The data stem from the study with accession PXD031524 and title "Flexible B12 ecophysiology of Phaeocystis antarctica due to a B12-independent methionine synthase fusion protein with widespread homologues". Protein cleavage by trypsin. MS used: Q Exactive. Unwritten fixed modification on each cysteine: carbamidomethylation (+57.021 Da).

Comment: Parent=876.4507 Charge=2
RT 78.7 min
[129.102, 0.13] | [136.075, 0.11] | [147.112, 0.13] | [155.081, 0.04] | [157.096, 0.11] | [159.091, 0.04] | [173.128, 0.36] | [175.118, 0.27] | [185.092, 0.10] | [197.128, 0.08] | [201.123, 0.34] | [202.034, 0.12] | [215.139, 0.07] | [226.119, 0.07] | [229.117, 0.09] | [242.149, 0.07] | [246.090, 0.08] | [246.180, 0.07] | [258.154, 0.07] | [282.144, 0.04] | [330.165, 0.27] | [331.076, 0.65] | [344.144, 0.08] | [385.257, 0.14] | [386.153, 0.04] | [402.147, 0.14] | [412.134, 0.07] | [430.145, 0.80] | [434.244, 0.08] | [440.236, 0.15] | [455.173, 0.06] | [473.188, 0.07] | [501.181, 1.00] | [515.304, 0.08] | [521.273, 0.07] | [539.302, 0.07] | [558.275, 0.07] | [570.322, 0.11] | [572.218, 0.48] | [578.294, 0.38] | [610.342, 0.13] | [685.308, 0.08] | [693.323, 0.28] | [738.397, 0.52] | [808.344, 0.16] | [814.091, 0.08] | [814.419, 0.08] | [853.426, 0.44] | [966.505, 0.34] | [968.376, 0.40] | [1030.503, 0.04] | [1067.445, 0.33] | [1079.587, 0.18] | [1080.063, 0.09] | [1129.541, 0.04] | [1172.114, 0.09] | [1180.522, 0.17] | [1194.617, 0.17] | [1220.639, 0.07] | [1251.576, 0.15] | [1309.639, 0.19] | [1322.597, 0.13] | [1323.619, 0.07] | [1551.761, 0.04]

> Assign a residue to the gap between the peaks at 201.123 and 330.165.
The spacing comes out at 129.042. That corresponds to glutamate (E), residue mass 129.043.

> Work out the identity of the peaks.
175.118 -> y1, 440.236 -> y3, 539.302 -> y4, 610.342 -> y5, 738.397 -> y7, 853.426 -> y8, 966.505 -> y9, 1079.587 -> y10, 1194.617 -> y11, 1309.639 -> y12, 1551.761 -> y14, 201.123 -> b2, 330.165 -> b3, 558.275 -> b5, 173.128 -> a2, 242.149 -> internal-AAV, 344.144 -> internal-LDD, 473.188 -> internal-ELDD

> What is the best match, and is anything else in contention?
1. TVELDDLLDGAAVQHR | firm, 99%

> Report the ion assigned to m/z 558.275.
That peak, m/z 558.275, is b5: the first 5 residues (TVELD), charge 1+.

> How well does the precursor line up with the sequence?
Calculated m/z: 876.4498; error: +1.1 ppm.